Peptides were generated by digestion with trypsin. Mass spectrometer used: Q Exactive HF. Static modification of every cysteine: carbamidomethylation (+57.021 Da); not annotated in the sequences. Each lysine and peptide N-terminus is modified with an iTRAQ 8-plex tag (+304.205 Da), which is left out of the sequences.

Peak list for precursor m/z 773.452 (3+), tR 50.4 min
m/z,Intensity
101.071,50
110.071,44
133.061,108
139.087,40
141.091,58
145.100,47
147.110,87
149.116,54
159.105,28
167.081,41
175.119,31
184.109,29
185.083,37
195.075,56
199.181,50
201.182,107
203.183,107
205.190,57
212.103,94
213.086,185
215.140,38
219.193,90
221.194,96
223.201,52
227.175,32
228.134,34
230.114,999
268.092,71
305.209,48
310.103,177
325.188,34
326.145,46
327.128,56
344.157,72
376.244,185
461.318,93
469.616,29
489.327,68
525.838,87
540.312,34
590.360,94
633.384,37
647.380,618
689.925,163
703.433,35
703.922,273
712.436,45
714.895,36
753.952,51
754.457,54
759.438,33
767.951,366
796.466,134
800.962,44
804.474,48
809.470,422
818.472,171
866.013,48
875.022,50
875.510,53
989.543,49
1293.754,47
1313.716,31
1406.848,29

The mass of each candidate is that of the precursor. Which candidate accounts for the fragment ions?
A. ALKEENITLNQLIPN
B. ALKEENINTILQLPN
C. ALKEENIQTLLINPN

Candidate C: ALKEENIQTLLINPN. Per candidate, the matched b and y ions number 12 for A, 11 for B and 15 for C.

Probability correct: 99%
Peak annotations: [(101.071, "immonium Q"), (133.061, "y1"), (199.181, "internal LL-CO"), (212.103, "y2-H2O"), (213.086, "y2-NH3"), (215.140, "internal TL"), (227.175, "internal LL"), (228.134, "internal NI"), (230.114, "y2"), (305.209, "tag ion"), (326.145, "y3-H2O"), (327.128, "y3-NH3"), (344.157, "y3"), (376.244, "b1"), (461.318, "b3^2"), (489.327, "b2"), (525.838, "b4^2"), (590.360, "b5^2"), (647.380, "b6^2"), (703.922, "b7^2"), (759.438, "b8-NH3^2"), (767.951, "b8^2"), (804.474, "internal LKEE"), (809.470, "b9-H2O^2"), (818.472, "b9^2"), (866.013, "b10-H2O^2"), (875.022, "b10^2"), (1293.754, "b6"), (1406.848, "b7")]